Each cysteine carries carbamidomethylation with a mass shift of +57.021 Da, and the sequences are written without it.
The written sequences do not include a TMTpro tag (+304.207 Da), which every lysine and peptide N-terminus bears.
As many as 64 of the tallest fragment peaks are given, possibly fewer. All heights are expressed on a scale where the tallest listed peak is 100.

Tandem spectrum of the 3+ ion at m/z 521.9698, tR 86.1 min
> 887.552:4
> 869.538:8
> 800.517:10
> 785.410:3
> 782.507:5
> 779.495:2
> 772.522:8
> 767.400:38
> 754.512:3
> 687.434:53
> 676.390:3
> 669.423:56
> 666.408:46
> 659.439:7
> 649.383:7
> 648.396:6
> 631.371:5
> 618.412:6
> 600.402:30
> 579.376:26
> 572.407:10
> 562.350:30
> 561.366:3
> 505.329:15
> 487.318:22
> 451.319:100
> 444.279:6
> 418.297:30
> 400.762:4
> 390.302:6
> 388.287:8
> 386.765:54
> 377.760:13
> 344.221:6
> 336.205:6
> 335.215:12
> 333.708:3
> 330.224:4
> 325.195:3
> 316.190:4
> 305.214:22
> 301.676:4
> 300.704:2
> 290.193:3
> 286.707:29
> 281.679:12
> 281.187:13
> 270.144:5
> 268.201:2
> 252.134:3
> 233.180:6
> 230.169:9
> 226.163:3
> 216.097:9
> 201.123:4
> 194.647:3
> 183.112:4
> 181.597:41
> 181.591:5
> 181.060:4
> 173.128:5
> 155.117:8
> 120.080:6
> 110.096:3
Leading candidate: LSLS[+79.9663]LSQK
ID confidence: 0.65
Also possible: LS[+79.9663]LSLSQK (confidence 0.35)
Too few site-determining ions to place the modification firmly.
Taxon: Mus musculus
Measured neutral mass: 1562.888 Da
Fragment annotation, assuming the first: internal-SL-CO at 173.13 | internal-SL-H2O at 183.11 | internal-SL at 201.12 | internal-SQ at 216.10 | y1++ at 226.16 | y2-NH3++ at 281.68 | y2++ at 290.19 | whole tag at 305.21 | y3-NH3++ at 325.20 | y3++ at 333.71 | a1 at 390.30 | b1 at 418.30 | y1 at 451.32 | b2-H2O at 487.32 | b2 at 505.33 | y2-H2O at 561.37 | y2-NH3 at 562.35 | y2 at 579.38 | b3-H2O at 600.40 | b3 at 618.41 | y3-H2O at 648.40 | y3-NH3 at 649.38 | y3 at 666.41 | b4-H3PO4 at 687.43 | b4-H2O at 767.40 | y4 at 779.50 | b4 at 785.41 | b5-H3PO4 at 800.52 | b6-H3PO4 at 887.55

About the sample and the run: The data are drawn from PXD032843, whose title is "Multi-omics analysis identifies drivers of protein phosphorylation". The sample was sourced from Mus musculus. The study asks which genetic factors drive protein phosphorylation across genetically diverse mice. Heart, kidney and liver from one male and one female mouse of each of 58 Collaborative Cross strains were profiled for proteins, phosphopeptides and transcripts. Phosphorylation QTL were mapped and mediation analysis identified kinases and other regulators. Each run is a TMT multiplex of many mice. Sample details: strain: Collaborative Cross strains (mixed in multiplex); material: heart; treatment: fasted 6 hours; extract: Fe-NTA phosphopeptide enrichment; multiplexed samples: male and female mice of 58 Collaborative Cross strains plus pooled reference. Peptides were generated by digestion with trypsin. MS2 fragmentation method: HCD.